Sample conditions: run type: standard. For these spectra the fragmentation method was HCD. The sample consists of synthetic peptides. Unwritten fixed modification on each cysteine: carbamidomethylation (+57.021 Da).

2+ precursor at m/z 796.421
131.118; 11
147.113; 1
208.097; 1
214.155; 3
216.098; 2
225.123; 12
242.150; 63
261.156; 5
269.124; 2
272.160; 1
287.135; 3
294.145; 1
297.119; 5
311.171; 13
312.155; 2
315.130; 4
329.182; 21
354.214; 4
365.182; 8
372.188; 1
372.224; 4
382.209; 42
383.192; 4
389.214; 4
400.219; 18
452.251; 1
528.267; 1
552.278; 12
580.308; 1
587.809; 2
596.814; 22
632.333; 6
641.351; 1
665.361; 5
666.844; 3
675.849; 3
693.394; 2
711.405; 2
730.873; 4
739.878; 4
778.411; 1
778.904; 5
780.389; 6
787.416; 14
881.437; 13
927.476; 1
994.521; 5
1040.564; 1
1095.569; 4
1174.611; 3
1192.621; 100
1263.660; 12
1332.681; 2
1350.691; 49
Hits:
#1 LQSAPTLTDIYQNK (prob. 0.99)
Formula: C70H114N18O24 | Intensity explained: 92% | Bond coverage: 13 of 13 | Neutral mass: 1590.827 Da | Order not shown by the fragments: none
Interpreted peaks:
131.118; 11 "n/a"
147.113; 1 "y1"
208.097; 1 "n/a"
214.155; 3 "a2"
216.098; 2 "internal-QS"
225.123; 12 "b2-NH3"
242.150; 63 "b2"
261.156; 5 "y2"
269.124; 2 "internal-QSA-H2O"
272.160; 1 "n/a"
287.135; 3 "internal-QSA"
294.145; 1 "n/a"
297.119; 5 "n/a"
311.171; 13 "b3-H2O"
312.155; 2 "b3-NH3"
315.130; 4 "n/a"
329.182; 21 "b3"
354.214; 4 "n/a"
365.182; 8 "n/a"
372.188; 1 "y3-NH3"
372.224; 4 "a4"
382.209; 42 "b4-H2O"
383.192; 4 "b4-NH3"
389.214; 4 "y3"
400.219; 18 "b4"
452.251; 1 "n/a"
528.267; 1 "internal-PTLTD"
552.278; 12 "y4"
580.308; 1 "b6-H2O"
587.809; 2 "y10-H2O++"
596.814; 22 "y10++"
632.333; 6 "y11++"
641.351; 1 "internal-PTLTDI"
665.361; 5 "y5"
666.844; 3 "y12-H2O++"
675.849; 3 "y12++"
693.394; 2 "b7-H2O"
711.405; 2 "b7"
730.873; 4 "y13-H2O++"
739.878; 4 "y13++"
778.411; 1 "n/a"
778.904; 5 "n/a"
780.389; 6 "y6"
787.416; 14 "precursor-H2O++"
881.437; 13 "y7"
927.476; 1 "b9"
994.521; 5 "y8"
1040.564; 1 "b10"
1095.569; 4 "y9"
1174.611; 3 "y10-H2O"
1192.621; 100 "y10"
1263.660; 12 "y11"
1332.681; 2 "y12-H2O"
1350.691; 49 "y12"